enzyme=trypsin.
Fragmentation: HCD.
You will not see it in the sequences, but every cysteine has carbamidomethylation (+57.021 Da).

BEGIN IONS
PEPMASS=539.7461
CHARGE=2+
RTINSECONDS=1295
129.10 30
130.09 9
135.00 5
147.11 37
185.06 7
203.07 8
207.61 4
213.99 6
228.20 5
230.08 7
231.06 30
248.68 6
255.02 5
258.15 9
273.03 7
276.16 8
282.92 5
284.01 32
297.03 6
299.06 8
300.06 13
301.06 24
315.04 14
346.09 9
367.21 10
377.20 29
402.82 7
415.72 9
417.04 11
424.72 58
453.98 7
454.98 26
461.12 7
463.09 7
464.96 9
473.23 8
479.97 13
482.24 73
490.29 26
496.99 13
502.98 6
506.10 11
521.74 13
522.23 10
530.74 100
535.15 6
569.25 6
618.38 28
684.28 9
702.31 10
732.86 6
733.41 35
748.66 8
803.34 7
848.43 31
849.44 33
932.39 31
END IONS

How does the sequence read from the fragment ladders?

Given a precursor m/z of 539.7461 and a charge of 2+, the neutral mass equals 1077.478 Da.

y ladder as read from the C-terminus, with water plus a proton (19.018) as the base:
y1 147.11: +128.09 = K
y2 276.16: +129.05 = E
y3 377.20: +101.04 = T
y4 490.29: +113.09 = L/I
y5 618.38: +128.09 = K
y6 733.41: +115.03 = D
y7 848.43: +115.02 = D
Step from the final y ion to the whole peptide (MH+): 230.05 = a mass that would fit D + D

b series, reading in from the N-terminus, initial value a proton (1.007):
b2 231.06: +230.05 = a mass that would fit D + D
b3 346.09: +115.03 = D
b4 461.12: +115.03 = D
b? 803.34: +342.22 = residues left unassigned
b? 932.39: +129.05 = E
Remainder from the last b ion to MH+ minus water: 128.08 = K

Combined: <230.05>DDKLTEK. These steps give only the mass of each gap. Leu and Ile weigh the same, so both are written L.

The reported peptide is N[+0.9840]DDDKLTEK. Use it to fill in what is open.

- N[+0.9840]D: calculated 230.054, observed 230.05
Total: 1077.483 Da calculated, 1077.478 Da from the precursor.

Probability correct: 90%
Peak labels:
147.11,y1
276.16,y2
377.20,y3
490.29,y4
618.38,y5
733.41,y6
367.21,y6²⁺
848.43,y7
424.72,y7²⁺
482.24,y8²⁺
231.06,b2
346.09,b3
461.12,b4
803.34,b7
932.39,b8
129.10,y1-H2O
130.09,y1-NH3
258.15,y2-H2O
415.72,y7-H2O²⁺
473.23,y8-H2O²⁺
684.28,b6-H2O
203.07,a2
530.74,prec-H2O²⁺
849.44,y7 isotope